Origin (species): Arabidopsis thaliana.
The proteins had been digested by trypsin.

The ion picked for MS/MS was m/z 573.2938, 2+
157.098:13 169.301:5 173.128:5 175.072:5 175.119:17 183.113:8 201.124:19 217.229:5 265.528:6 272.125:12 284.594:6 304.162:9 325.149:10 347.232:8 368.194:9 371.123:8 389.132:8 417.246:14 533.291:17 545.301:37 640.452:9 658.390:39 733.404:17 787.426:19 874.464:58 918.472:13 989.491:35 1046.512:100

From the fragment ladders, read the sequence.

Precursor record: m/z 573.2938 | charge 2+ | neutral mass 1144.573 Da.

y fragments, read from the C-terminus, starting with one water and one proton (19.018):
y1 175.119: +156.101 = R
y2 304.162: +129.043 = E
y3 417.246: +113.084 = L/I
y4 545.301: +128.055 = Q
y5 658.390: +113.089 = L/I
y6 787.426: +129.036 = E
y7 874.464: +87.038 = S
y8 989.491: +115.027 = D
y9 1046.512: +57.021 = G
Gap between the last y ion and the whole peptide (MH+): 99.07 = V

b series read N-terminus first; origin at a proton (1.007):
b ion 157.098: +156.091 = perhaps R, or G + V (order unknown)
b ion 272.125: +115.027 = D

Matched peptide: VGDSELQLER. Calculated mass: 1144.572 Da. Caveat: nothing in these steps tells L from I.

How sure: 99%
Peak annotations:
mz,ion
157.098,b2
175.119,y1
272.125,b3
304.162,y2
389.132,GDSE internal
417.246,y3
545.301,y4
658.390,y5
787.426,y6
874.464,y7
989.491,y8
1046.512,y9